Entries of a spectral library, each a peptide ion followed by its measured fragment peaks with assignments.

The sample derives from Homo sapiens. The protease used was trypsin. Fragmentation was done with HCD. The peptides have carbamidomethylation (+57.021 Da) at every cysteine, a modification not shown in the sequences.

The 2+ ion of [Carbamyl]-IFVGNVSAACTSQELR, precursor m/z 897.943
157.0968	120	b1
175.1188	59	y1
219.1488	69	int(FV-28)
231.0965	66	?
242.1856	20	?
247.1436	49	int(FV)
261.1591	26	?
271.1393	80	int(VGN)
288.2019	62	y2
304.1653	478	b2
370.2095	22	int(VGNV)
378.1648	21	?
403.2338	209	b3
417.2449	44	y3
418.2058	80	int(FVGN)
460.2562	89	b4
489.2802	24	?
497.2820	63	?
517.2759	113	?
539.2888	45	?
545.3054	46	y4
559.5230	58	?
567.2727	79	?
574.2977	55	b5
603.3200	23	?
630.3596	25	?
632.3351	64	y5
656.3378	25	b6-17
662.3506	25	?
673.3654	213	b6
733.3868	106	y6
751.3708	26	?
768.4318	61	?
811.3928	46	?
836.4240	22	?
845.4313	130	?
856.4816	69	?
858.4498	23	?
881.4545	22	?
893.4145	245	y7
902.4701	23	b9
938.5432	23	?
964.4485	337	y8
995.0153	21	?
995.5277	50	?
1010.4935	131	?
1035.4896	275	y9
1104.5300	24	?
1106.5482	25	?
1122.5192	999	y10
1205.6119	21	?
1206.6096	25	?
1221.5820	194	y11
1222.6023	91	?
1318.6490	22	?
1335.6335	121	y12
1375.6260	94	y13-17
1376.6498	21	?
1377.6656	23	?
1392.6510	468	y13
1491.7404	45	?
1526.6672	21	?
1639.8159	24	?
1830.2330	23	?
How sure: confident

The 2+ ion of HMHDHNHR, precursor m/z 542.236
110.0718	999	imm(H)
110.2102	53	?
124.0471	54	?
155.0938	55	?
158.1544	54	?
175.1197	297	y1
193.1087	844	?
202.0517	67	?
241.1116	326	a2
253.0909	73	?
269.1065	667	b2
276.3675	50	?
312.1785	53	y2
388.1526	123	b3-18
408.1882	110	y6^2
473.7051	256	y7^2
524.7156	222	?
533.2302	97	parent-18^2
563.2773	424	y4
678.3073	405	y5
788.0368	61	?
815.3679	931	y6
946.4114	271	y7
947.4267	76	?
How sure: confident